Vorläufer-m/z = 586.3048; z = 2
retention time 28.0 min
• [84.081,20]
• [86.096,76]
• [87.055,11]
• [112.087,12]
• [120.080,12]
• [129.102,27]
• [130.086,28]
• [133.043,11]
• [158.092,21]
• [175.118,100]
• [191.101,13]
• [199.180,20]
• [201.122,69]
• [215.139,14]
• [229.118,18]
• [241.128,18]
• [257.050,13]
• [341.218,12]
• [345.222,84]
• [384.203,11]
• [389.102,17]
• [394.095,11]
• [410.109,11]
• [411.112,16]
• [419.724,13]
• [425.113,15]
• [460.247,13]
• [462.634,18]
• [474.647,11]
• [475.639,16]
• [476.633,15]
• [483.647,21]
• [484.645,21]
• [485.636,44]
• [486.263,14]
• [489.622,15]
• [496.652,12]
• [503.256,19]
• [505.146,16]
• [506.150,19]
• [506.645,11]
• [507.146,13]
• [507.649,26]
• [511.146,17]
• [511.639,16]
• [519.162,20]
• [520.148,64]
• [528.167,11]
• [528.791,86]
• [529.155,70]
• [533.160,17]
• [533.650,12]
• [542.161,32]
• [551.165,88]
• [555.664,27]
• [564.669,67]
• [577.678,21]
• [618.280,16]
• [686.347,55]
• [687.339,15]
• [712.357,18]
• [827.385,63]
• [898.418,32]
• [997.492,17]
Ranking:
- DLTRPEDAVR [very high]
Modified residues: none; Molecular formula: C48H82N16O18; Monoisotopic mass: 1170.5993 Da; Error: -3.6 ppm; Matched intensity: 39%; Backbone bonds with an ion: 7 of 9; From protein: Uncharacterized protein (NITMOv2_3243, A0A0K2GFA2); Residues: 139-148; Residues the ladder does not order: T3-R4, P5-E6
Fragment matches:
  86.096 imm. L/I
  112.087 imm. R-NH3
  158.092 y1-NH3
  175.118 y1
  201.122 a2
  229.118 b2
  345.222 y3
  460.247 y4
  486.263 b4
  528.791 y9++
  686.347 y6
  712.357 b6
  827.385 b7
  898.418 b8
  997.492 b9

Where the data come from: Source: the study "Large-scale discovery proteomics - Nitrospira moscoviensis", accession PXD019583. The sample is from Nitrospira moscoviensis. Sample details: run type: fraction series; strain: M-1; genome: NZ_CP011801.1; material: cells; medium: NOB mineral salts medium with nitrite; setting: membrane bioreactor, steady state; extract: soluble protein fraction, high pH reversed-phase fractionated; fraction: high pH fraction 2. Protein cleavage by trypsin. MS/MS acquired on Q Exactive.